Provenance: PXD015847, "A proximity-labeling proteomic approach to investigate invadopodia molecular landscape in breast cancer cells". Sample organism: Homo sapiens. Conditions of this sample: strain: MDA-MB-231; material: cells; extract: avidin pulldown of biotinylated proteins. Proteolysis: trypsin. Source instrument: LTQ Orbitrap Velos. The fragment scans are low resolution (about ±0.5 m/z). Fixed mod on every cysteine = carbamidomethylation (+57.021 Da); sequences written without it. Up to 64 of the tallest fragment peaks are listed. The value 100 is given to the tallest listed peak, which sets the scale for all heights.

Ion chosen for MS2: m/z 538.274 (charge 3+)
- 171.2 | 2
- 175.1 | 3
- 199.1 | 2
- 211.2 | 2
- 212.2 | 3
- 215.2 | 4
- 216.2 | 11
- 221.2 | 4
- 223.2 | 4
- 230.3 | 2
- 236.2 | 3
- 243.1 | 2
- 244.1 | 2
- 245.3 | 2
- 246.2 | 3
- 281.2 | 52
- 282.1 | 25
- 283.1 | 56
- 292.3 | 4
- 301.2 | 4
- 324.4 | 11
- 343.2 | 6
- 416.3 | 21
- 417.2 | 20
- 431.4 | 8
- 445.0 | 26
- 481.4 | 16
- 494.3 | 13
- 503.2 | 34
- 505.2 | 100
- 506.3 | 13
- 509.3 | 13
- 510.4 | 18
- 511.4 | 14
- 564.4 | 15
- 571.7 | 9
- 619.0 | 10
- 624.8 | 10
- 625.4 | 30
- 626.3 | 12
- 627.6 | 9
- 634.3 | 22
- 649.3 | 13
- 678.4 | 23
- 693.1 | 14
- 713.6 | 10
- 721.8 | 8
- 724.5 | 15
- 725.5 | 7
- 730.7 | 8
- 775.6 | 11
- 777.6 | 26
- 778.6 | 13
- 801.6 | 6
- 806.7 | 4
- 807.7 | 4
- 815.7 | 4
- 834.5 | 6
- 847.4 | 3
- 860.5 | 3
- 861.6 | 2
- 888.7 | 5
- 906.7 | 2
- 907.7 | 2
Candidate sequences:
  GLRDPWGRNEAWR: 0.95
Theoretical neutral mass: 1611.8019 Da
Share of listed intensity explained: 15%
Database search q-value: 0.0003
Protein match: NADH dehydrogenase [ubiquinone] 1 beta subcomplex subunit 3 (NDUFB3, O43676)
Protein positions: 40-52
Organism: Homo sapiens
Neutral mass: 1611.800 Da
Peak labels: 171.2 b2, 175.1 y1, 281.2 y4²⁺, 343.2 y2-H2O, 416.3 y6²⁺, 445.0 y7²⁺, 721.8 y11²⁺